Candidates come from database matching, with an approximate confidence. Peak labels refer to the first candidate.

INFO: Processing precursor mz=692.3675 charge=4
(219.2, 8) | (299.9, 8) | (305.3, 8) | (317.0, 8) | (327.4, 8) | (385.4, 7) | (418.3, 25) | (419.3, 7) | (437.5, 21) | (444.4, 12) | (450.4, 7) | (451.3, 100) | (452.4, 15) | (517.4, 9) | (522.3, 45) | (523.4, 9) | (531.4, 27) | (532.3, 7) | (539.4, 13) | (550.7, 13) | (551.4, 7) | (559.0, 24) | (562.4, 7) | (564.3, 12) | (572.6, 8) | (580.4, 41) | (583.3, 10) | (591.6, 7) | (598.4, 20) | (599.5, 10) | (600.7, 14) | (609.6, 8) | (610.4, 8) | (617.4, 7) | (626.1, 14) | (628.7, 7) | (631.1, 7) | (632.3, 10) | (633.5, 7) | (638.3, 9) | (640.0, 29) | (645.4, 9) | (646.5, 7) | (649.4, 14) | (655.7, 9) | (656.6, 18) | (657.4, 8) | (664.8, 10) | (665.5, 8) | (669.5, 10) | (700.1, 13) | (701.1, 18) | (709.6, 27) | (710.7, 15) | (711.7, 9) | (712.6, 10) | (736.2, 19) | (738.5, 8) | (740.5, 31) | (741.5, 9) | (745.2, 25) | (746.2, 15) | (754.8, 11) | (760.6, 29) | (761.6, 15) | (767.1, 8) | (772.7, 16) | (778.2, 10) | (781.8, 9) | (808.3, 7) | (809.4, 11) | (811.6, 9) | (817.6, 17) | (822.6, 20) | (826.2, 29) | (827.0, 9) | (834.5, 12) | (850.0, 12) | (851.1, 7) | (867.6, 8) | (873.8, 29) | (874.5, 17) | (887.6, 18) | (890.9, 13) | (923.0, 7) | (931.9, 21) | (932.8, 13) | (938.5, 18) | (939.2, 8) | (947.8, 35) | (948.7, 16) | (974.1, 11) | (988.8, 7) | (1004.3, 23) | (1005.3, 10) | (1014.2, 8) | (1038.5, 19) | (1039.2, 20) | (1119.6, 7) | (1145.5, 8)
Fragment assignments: 451.3 y1, 522.3 y2, 740.5 y3, 887.6 y4, 826.2 y11 2+, 947.8 y13 2+, 1004.3 y14 2+, 418.3 b1, 531.4 b2, 760.6 b4, 709.6 b10 2+, 745.2 b11 2+, 1014.2 b15 2+, 419.3 b1 isotope, 452.4 y1 isotope, 523.4 y2 isotope, 532.3 b2 isotope, 741.5 y3 isotope, 761.6 b4 isotope
Match: [iTRAQ8plex]-LLTQLNETEAAFDEFW[Dioxidation]AK[iTRAQ8plex]
Match probability: 90%
Mods: an iTRAQ 8-plex tag on the N-terminus, dioxidation on W16 and an iTRAQ 8-plex tag on K18 | Calculated monoisotopic mass: 2765.4373 Da | Error: +1.3 ppm | Bonds covered: 11 of 17 | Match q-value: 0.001 | Protein: Guanine nucleotide exchange factor DBS (Mcf2l, Q63406) | Neutral mass: 2765.441 Da | Residues whose order the peaks leave open: T3-Q4, N6-E7, T8-A10, F12-E14

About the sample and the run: Sampled organism(s): Rattus rattus. Experimental condition: material: INS-1E insulinoma cells; strain: INS-1E. Cleaved with trypsin. Recorded with CID fragmentation (instrument: LTQ Orbitrap Velos). Fragment m/z values are accurate only to about 0.5.